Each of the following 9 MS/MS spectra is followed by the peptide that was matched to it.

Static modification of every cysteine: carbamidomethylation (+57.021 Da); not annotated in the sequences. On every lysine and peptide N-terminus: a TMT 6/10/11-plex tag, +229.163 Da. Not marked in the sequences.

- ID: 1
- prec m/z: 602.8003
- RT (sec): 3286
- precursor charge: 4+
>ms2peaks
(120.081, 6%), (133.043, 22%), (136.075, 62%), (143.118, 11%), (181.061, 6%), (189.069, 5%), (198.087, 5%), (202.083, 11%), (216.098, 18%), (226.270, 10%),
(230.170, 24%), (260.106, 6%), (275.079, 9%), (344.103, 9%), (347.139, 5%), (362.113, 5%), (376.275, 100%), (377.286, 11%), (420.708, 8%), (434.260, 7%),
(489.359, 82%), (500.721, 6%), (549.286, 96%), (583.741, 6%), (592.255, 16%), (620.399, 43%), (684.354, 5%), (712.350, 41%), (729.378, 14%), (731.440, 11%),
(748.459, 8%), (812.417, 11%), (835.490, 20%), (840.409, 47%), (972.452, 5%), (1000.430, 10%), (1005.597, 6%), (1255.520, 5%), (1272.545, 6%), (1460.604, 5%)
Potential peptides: {"FGDYQCNSAMGISQMLK": "99%"}
Peak identities: 120.081 -> immonium F, 133.043 -> immonium C(cam), 136.075 -> immonium Y, 189.069 -> internal-MG, 198.087 -> internal-SQ-H2O, 202.083 -> internal-NS, 216.098 -> internal-SQ, 230.170 -> tag ion, 260.106 -> internal-QM, 275.079 -> internal-CN, 344.103 -> internal-CNS-H2O, 347.139 -> internal-SQM, 362.113 -> internal-CNS, 376.275 -> y1, 434.260 -> b2, 489.359 -> y2, 549.286 -> b3, 620.399 -> y3, 684.354 -> a4, 712.350 -> b4, 748.459 -> y4, 812.417 -> a5, 835.490 -> y5, 840.409 -> b5, 1000.430 -> b6, 1005.597 -> y7, 1255.520 -> b9-NH3, 1272.545 -> b9, 1460.604 -> b11

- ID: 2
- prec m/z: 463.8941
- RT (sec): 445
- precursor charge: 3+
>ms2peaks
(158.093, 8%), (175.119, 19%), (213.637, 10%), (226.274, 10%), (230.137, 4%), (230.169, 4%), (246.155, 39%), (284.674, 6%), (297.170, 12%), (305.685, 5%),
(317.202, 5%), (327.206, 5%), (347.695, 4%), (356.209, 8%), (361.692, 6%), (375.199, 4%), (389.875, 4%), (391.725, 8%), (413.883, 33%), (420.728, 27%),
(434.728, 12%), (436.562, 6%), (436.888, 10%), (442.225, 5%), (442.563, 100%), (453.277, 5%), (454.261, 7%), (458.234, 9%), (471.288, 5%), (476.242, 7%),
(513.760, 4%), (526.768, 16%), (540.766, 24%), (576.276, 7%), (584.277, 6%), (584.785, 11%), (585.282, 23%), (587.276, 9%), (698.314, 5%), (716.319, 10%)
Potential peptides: {"SHREEM(+15.99)EAR": "99%"}
Peak identities: 158.093 -> y1-NH3, 175.119 -> y1, 230.169 -> tag ion, 246.155 -> y2, 297.170 -> b3-NH3^2, 305.685 -> b3^2, 317.202 -> b1, 361.692 -> b4-NH3^2, 375.199 -> y3, 434.728 -> b5^2, 442.563 -> p-CH4SO^3, 454.261 -> b2, 458.234 -> y4-CH4SO, 587.276 -> y5-CH4SO, 716.319 -> y6-CH4SO

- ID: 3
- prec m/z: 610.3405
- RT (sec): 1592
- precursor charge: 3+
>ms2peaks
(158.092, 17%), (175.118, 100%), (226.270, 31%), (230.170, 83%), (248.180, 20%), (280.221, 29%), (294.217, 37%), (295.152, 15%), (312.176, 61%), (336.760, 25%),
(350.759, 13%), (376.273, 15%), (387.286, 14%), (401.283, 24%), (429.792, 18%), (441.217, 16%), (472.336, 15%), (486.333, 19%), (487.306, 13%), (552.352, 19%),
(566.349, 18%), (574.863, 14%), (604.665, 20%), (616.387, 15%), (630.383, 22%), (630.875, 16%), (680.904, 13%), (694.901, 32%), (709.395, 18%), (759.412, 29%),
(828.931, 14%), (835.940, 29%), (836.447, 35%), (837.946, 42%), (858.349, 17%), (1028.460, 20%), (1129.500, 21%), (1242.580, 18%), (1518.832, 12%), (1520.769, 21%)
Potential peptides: {"KITGLCQEEHR": "99%"}
Peak identities: 158.092 -> y1-NH3, 175.118 -> y1, 230.170 -> tag ion, 294.217 -> b1^2, 295.152 -> y2-NH3, 312.176 -> y2, 350.759 -> b2^2, 401.283 -> b3^2, 429.792 -> b4^2, 441.217 -> y3, 486.333 -> b5^2, 566.349 -> b6^2, 604.665 -> p-NH3^3, 630.383 -> b7^2, 694.901 -> b8^2, 759.412 -> b9^2, 858.349 -> y6, 1028.460 -> y8, 1129.500 -> y9, 1242.580 -> y10

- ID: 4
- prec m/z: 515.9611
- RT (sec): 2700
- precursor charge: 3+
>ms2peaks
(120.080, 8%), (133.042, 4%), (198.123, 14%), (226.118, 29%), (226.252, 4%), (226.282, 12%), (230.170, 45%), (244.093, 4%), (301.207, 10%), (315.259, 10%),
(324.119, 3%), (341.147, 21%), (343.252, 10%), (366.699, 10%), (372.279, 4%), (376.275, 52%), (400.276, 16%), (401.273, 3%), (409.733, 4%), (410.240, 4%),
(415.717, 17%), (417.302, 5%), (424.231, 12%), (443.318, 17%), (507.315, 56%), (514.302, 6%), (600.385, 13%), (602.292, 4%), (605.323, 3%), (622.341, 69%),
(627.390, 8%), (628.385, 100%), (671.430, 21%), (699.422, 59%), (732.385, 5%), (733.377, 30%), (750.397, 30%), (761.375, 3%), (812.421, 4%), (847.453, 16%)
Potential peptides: {"IGDLAPQDMK": "99%"}
Peak identities: 198.123 -> internal-PQ-CO, 226.118 -> internal-PQ, 230.170 -> tag ion, 244.093 -> internal-QD, 315.259 -> a1, 341.147 -> internal-PQD, 343.252 -> b1, 366.699 -> y4-H2O^2, 372.279 -> a2, 376.275 -> y1, 400.276 -> b2, 410.240 -> internal-LAPQ, 415.717 -> y5-NH3^2, 424.231 -> y5^2, 507.315 -> y2, 622.341 -> y3, 628.385 -> b4, 671.430 -> a5, 699.422 -> b5, 732.385 -> y4-H2O, 733.377 -> y4-NH3, 750.397 -> y4, 847.453 -> y5

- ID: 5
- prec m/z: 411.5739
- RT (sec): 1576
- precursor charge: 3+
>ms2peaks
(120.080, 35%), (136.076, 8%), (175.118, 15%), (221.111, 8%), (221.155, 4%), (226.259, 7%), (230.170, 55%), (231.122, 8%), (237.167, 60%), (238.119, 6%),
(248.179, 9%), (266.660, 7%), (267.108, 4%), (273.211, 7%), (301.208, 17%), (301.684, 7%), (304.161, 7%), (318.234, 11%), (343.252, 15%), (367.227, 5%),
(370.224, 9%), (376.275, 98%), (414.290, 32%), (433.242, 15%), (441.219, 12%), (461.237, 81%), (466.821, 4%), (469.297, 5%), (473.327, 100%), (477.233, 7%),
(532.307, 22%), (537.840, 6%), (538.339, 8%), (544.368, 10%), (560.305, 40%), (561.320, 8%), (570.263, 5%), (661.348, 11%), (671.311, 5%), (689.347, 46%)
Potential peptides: {"ACVEAPK": "99%"}
Peak identities: 230.170 -> tag ion, 237.167 -> y2^2, 273.211 -> a1, 301.208 -> b1, 376.275 -> y1, 433.242 -> a2, 461.237 -> b2, 473.327 -> y2, 532.307 -> a3, 544.368 -> y3, 560.305 -> b3, 661.348 -> a4, 689.347 -> b4

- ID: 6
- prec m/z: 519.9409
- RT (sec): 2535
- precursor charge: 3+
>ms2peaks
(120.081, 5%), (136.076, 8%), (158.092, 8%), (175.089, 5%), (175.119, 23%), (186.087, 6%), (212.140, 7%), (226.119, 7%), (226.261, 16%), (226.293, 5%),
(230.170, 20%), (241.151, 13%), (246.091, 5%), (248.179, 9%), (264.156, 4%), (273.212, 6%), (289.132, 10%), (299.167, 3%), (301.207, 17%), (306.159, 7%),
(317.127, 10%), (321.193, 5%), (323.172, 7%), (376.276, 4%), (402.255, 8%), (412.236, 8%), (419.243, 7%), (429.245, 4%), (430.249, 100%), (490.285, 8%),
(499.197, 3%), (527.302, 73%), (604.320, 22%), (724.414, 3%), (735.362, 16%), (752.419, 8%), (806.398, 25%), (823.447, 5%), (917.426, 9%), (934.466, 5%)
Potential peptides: {"AEPPQAMNALMR": "99%"}
Peak identities: 158.092 -> y1-NH3, 175.119 -> y1, 186.087 -> internal-NA, 226.119 -> internal-PQ, 230.170 -> tag ion, 246.091 -> internal-MN, 273.212 -> a1, 289.132 -> y2-NH3, 301.207 -> b1, 306.159 -> y2, 317.127 -> internal-AMN, 323.172 -> internal-PPQ, 402.255 -> a2, 412.236 -> b2-H2O, 419.243 -> y3, 430.249 -> b2, 490.285 -> y4, 527.302 -> b3, 604.320 -> y5, 724.414 -> a5, 735.362 -> y6, 752.419 -> b5, 806.398 -> y7, 823.447 -> b6, 917.426 -> y8-NH3, 934.466 -> y8

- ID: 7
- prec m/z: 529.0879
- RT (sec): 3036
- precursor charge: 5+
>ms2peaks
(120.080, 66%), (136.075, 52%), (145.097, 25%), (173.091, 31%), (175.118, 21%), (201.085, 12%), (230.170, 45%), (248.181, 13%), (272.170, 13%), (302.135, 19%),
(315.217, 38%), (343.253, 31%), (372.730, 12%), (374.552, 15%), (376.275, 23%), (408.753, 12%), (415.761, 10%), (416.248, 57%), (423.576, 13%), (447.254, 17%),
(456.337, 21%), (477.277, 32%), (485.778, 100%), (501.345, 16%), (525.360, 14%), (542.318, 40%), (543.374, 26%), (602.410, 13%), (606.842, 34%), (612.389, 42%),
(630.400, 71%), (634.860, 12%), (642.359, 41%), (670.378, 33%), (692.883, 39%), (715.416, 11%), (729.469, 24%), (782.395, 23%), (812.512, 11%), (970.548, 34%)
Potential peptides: {"NKDHPAFAPLYFPMELHR": "90%"}
Peak identities: 120.080 -> immonium F, 136.075 -> immonium Y, 175.118 -> y1, 230.170 -> tag ion, 374.552 -> b6^3, 408.753 -> b3^2, 423.576 -> b7^3, 447.254 -> b8^3, 477.277 -> b4^2, 634.860 -> b7^2, 670.378 -> b8^2, 782.395 -> y6

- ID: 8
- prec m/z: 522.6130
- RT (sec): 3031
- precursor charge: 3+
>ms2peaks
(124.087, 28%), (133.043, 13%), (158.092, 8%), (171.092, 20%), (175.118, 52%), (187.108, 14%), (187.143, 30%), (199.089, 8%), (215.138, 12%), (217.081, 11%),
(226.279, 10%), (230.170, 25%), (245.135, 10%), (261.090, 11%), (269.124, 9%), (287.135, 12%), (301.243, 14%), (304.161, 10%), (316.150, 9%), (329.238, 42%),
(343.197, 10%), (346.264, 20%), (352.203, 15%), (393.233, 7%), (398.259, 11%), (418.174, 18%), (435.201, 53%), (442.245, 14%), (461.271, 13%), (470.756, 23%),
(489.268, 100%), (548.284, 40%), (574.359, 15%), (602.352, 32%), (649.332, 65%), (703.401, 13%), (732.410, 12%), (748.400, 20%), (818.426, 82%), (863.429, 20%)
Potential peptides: {"VCLTDVTIMER": "99%"}
Peak identities: 133.043 -> immonium C(cam), 158.092 -> y1-NH3, 175.118 -> y1, 187.143 -> internal-LT-CO, 215.138 -> internal-LT, 217.081 -> internal-TD, 230.170 -> tag ion, 261.090 -> internal-ME, 287.135 -> y2-NH3, 301.243 -> a1, 304.161 -> y2, 316.150 -> internal-TDV, 329.238 -> b1, 418.174 -> y3-NH3, 435.201 -> y3, 461.271 -> a2, 489.268 -> b2, 548.284 -> y4, 574.359 -> a3, 602.352 -> b3, 649.332 -> y5, 703.401 -> b4, 748.400 -> y6, 818.426 -> b5, 863.429 -> y7

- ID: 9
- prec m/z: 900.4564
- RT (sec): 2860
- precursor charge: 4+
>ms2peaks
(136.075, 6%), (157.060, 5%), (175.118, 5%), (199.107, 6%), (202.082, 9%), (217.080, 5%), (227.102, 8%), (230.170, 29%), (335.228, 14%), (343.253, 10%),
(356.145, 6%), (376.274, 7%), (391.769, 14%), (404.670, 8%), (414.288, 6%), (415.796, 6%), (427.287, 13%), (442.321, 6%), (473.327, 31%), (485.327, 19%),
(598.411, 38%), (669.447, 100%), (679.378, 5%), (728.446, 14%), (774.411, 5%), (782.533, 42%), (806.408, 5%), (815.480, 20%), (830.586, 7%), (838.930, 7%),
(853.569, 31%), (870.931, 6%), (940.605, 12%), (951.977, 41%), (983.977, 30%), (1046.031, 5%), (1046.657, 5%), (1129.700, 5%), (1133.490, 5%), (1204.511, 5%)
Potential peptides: {"LAALALASSENSSSTPEECEEM(+15.99)SEKPK": "99%"}
Peak identities: 199.107 -> internal-TP, 202.082 -> internal-NS, 217.080 -> internal-SE, 227.102 -> internal-PE, 230.170 -> tag ion, 343.253 -> b1, 356.145 -> internal-PEE, 376.274 -> y1, 414.288 -> b2, 415.796 -> y3^2, 473.327 -> y2, 485.327 -> b3, 598.411 -> b4, 669.447 -> b5, 774.411 -> y9-CH4SO^2, 782.533 -> b6, 806.408 -> y9^2, 830.586 -> y3, 838.930 -> y10-CH4SO^2, 853.569 -> b7, 870.931 -> y10^2, 940.605 -> b8, 951.977 -> y12-CH4SO^2, 983.977 -> y12^2, 1046.657 -> y5, 1129.700 -> y6-CH4SO

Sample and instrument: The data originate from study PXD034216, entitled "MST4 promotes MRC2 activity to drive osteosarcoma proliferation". The material is from Homo sapiens. Digest: trypsin. Instrument = Orbitrap Fusion; fragmentation = HCD.